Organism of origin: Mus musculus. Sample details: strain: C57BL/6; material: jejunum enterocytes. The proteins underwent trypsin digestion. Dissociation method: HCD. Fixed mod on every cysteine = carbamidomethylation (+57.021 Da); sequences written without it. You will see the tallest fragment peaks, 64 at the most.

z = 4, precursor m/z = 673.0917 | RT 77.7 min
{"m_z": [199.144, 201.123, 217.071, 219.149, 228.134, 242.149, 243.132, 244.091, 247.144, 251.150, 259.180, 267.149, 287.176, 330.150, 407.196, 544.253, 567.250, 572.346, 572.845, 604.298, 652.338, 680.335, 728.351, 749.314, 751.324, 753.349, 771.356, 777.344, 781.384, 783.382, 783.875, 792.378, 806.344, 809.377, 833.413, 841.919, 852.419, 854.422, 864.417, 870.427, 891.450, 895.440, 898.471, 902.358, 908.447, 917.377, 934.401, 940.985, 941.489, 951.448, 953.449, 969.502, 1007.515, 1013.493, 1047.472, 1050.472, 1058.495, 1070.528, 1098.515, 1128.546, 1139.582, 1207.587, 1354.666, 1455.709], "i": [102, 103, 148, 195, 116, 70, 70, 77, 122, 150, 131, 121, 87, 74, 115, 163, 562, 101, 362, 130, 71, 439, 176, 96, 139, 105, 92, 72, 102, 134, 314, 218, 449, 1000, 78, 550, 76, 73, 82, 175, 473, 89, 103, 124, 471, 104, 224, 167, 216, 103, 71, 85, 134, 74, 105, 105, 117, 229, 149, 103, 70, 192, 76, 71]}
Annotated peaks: 809.38 b7; 567.25 b5; 841.92 y14²⁺; 891.45 y15²⁺; 908.45 b8; 680.34 b6; 783.88 y13-NH3²⁺; 1070.53 y9; 792.38 y13²⁺; 941.49 y16²⁺ iso1; 1207.59 y10; 728.35 y12²⁺; 940.99 y16²⁺; 544.25 y4; 251.15 b2; 1007.52 b9; 783.38 y13-H2O²⁺; 604.30 y10²⁺; 228.13 int. LN; 407.20 y3; 898.47 y7; 199.14 int. VV; 781.38 a7; 833.41 y14-NH3²⁺; 1354.67 y11; 1455.71 y12; 652.34 a6; 243.13 int. LE; 242.15 int. LQ
Ranked matches: {"HLNSDLEVVVQTFHGDLLQHMEK": "secure, 99%"}
Modified residues: none; Formula: C118H185N33O37S; Calculated monoisotopic mass: 2688.3330 Da; Intensity explained: 60%; Protein: BAR/IMD domain-containing adapter protein 2-like 2 (Baiap2l2, Q80Y61); Location: 84-106